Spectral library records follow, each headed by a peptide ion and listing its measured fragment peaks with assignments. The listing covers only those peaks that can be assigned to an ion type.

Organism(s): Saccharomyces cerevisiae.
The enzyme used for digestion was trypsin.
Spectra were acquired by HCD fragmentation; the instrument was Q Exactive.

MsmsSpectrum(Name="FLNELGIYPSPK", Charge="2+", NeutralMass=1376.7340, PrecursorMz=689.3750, mz_array=np.array([120.081, 129.102, 136.075, 147.112, 185.091, 216.097, 226.082, 226.154, 228.133, 233.164, 244.092, 244.165, 261.159, 331.196, 339.165, 348.154, 357.175, 375.201, 410.239, 414.197, 428.249, 504.243, 591.311, 704.396, 761.417, 874.500, 1003.540, 1100.558, 1117.586]), intensity_array=np.array([92, 9, 25, 7, 6, 10, 15, 11, 8, 100, 34, 53, 31, 12, 9, 6, 24, 19, 30, 10, 74, 17, 45, 9, 88, 47, 17, 3, 46]), label=["immonium F", "y1-H2O", "immonium Y", "y1", "int PS", "int NE-CO", "int NE-H2O", "y2-H2O", "int LN", "a2", "int NE", "y2", "b2", "y3", "int LNE-H2O", "int YPS", "int LNE", "b3", "y4-H2O", "int NELG", "y4", "b4", "y5", "y6", "y7", "y8", "y9", "y10-NH3", "y10"])
How sure: 0.99